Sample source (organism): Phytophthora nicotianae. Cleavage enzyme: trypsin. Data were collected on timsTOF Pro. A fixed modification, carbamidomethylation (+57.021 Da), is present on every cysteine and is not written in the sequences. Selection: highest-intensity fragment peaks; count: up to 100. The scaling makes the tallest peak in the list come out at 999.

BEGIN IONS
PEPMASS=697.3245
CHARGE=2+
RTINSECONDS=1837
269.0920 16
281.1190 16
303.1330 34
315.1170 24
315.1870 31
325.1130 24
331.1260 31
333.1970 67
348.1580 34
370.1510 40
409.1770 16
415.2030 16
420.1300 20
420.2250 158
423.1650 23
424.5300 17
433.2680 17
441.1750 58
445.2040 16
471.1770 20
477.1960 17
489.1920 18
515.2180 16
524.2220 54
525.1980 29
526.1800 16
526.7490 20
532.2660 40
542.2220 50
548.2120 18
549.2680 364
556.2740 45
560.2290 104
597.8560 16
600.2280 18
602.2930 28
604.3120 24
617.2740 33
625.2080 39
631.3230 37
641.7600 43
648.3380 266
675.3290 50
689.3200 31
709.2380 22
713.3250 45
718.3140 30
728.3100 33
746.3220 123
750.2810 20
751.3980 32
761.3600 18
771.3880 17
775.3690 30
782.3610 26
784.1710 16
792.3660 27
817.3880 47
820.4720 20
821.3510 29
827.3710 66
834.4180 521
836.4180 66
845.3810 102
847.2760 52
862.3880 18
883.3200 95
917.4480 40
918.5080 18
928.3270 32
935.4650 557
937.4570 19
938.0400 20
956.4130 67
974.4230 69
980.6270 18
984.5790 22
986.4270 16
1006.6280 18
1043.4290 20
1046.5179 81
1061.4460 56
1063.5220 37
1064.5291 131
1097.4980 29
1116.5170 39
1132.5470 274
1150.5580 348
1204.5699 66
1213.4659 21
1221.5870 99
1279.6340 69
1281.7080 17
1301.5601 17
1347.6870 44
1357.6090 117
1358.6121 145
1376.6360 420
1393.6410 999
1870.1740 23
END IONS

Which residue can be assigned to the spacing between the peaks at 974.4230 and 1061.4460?
The step is 87.0230; serine (S) has residue mass 87.0320 and matches it.

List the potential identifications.
N(deam)GASQTWVESWK 0.99

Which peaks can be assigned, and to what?
1393.6410 p
935.4650 y7
834.4180 y6
549.2680 y4
1150.5580 y9
1132.5470 y9-18
648.3380 y5
420.2250 y3
560.2290 b6
845.3810 b8
1221.5870 y10
974.4230 b9
956.4130 b9-18
333.1970 y2
827.3710 b8-18
1204.5699 y10-17
441.1750 b5-18
1061.4460 b10
542.2220 b6-18
817.3880 y6-17
917.4480 y7-18
532.2660 y8^2
1063.5220 y8
303.1330 a4
728.3100 b7-18
331.1260 b4
602.2930 y10-18^2

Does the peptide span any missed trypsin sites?
Zero.